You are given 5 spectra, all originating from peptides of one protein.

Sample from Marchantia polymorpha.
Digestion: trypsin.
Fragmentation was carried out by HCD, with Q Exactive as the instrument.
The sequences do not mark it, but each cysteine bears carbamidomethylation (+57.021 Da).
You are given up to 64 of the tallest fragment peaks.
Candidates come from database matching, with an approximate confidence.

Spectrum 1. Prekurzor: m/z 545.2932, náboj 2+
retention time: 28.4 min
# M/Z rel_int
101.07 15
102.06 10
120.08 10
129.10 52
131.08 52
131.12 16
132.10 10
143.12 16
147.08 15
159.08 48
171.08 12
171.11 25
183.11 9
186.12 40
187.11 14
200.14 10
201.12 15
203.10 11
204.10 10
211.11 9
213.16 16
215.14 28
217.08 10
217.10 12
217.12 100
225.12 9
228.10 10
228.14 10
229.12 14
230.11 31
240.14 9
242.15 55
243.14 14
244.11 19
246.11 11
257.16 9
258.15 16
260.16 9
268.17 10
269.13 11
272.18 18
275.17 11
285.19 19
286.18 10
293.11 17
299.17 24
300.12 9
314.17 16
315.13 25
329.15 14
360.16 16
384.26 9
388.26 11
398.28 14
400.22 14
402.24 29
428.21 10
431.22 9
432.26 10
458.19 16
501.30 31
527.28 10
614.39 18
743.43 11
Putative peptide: SASTEIVGKPT, probability 99%
Matched peaks: 217.12 y2, 402.24 y4, 501.30 y5, 614.39 y6, 743.43 y7, 159.08 b2, 246.11 b3, 102.06 y1-H2O, 242.15 y5-H2O++, 228.10 b3-H2O, 329.15 b4-H2O, 458.19 b5-H2O, 131.08 a2, 285.19 int. VGK, 398.28 int. IVGK, 431.22 int. STEI

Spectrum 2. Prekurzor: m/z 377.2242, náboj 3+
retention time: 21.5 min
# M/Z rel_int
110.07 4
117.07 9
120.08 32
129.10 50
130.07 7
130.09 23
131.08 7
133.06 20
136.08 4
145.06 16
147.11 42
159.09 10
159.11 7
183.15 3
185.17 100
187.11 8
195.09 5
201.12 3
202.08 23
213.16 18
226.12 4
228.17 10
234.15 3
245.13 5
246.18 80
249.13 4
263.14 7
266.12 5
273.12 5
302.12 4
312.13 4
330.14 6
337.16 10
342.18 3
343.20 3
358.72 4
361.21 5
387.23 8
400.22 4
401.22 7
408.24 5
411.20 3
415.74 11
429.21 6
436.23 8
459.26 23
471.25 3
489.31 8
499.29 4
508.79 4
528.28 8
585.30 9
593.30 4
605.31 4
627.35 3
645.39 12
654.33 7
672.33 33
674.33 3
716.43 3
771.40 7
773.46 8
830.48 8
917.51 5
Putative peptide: LVSGGAGVKDVK, probability 99%
Matched peaks: 147.11 y1, 246.18 y2, 361.21 y3, 489.31 y4, 645.39 y6, 716.43 y7, 358.72 y7++, 773.46 y8, 387.23 y8++, 830.48 y9, 415.74 y9++, 917.51 y10, 459.26 y10++, 508.79 y11++, 213.16 b2, 129.10 y1-H2O, 130.09 y1-NH3, 228.17 y2-H2O, 343.20 y3-H2O, 185.17 a2, 117.07 int. SG-CO, 145.06 int. SG, 159.11 int. VS-CO, 187.11 int. VS, 202.08 int. SGG, 273.12 int. SGGA, 400.22 int. GVKD

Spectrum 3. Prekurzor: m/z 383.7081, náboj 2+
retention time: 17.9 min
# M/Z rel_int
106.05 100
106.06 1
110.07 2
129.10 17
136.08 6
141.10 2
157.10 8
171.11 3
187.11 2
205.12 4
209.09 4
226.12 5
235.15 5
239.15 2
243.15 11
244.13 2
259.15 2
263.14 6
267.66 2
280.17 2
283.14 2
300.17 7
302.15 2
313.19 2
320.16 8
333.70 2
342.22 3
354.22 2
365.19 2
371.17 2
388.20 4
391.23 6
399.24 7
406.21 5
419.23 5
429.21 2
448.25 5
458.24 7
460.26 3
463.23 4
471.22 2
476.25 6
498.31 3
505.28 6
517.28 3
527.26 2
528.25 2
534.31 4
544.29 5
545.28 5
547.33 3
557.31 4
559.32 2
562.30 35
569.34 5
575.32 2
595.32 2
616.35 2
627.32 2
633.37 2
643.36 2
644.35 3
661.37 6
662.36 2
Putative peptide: NKYVGVS, probability 95%
Matched peaks: 106.05 y1, 205.12 y2, 243.15 b2, 406.21 b3, 505.28 b4, 562.30 b5, 661.37 b6, 187.11 y2-H2O, 244.13 y3-H2O, 226.12 b2-NH3, 388.20 b3-H2O, 544.29 b5-H2O, 643.36 b6-H2O, 644.35 b6-NH3, 534.31 a5, 633.37 a6, 129.10 int. VG-CO, 157.10 int. VG, 235.15 int. YV-CO, 263.14 int. YV, 320.16 int. YVG, 391.23 int. KYV, 419.23 int. YVGV, 136.08 imm Y

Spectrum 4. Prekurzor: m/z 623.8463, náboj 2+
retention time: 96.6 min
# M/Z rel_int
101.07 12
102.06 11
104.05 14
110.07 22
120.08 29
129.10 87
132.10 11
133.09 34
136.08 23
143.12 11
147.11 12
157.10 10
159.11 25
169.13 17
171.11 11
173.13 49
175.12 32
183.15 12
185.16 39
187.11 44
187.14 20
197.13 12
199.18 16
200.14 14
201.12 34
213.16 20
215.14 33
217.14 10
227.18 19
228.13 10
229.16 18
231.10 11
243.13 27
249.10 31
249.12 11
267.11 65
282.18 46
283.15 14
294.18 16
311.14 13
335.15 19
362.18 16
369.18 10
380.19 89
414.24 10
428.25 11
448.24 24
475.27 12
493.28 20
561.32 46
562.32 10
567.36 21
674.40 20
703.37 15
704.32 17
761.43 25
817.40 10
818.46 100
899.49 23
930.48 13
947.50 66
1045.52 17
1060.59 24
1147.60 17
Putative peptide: VSLEGSIILCR, probability 99%
Matched peaks: 175.12 y1, 335.15 y2, 448.24 y3, 561.32 y4, 674.40 y5, 761.43 y6, 818.46 y7, 947.50 y8, 1060.59 y9, 1147.60 y10, 187.11 b2, 930.48 y8-NH3, 282.18 b3-H2O, 159.11 a2, 102.06 imm E

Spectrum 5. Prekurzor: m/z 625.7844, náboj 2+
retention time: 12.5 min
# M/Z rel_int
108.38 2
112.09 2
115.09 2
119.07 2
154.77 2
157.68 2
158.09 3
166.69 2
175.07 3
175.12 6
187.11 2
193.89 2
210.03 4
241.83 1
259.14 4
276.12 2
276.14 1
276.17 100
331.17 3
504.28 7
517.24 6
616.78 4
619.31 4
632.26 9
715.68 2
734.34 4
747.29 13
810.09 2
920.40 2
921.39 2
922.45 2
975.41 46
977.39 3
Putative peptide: SSRADDDLDTR, probability 99%
Matched peaks: 175.12 y1, 276.17 y2, 504.28 y4, 619.31 y5, 734.34 y6, 920.40 y8, 175.07 b2, 331.17 b3, 517.24 b5, 632.26 b6, 747.29 b7, 975.41 b9, 158.09 y1-NH3, 259.14 y2-NH3, 616.78 parent-H2O++, 112.09 imm R-NH3

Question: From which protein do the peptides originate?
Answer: D-3-phosphoglycerate dehydrogenase (AXG93_1333s1150, A0A176WQX5).

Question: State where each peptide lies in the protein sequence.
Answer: SASTEIVGKPT (81-91), NKYVGVS (219-225), LVSGGAGVKDVK (430-441), SSRADDDLDTR (446-456), VSLEGSIILCR (552-562).

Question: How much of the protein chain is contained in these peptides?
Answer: 8% coverage, from 52 of 630 residues.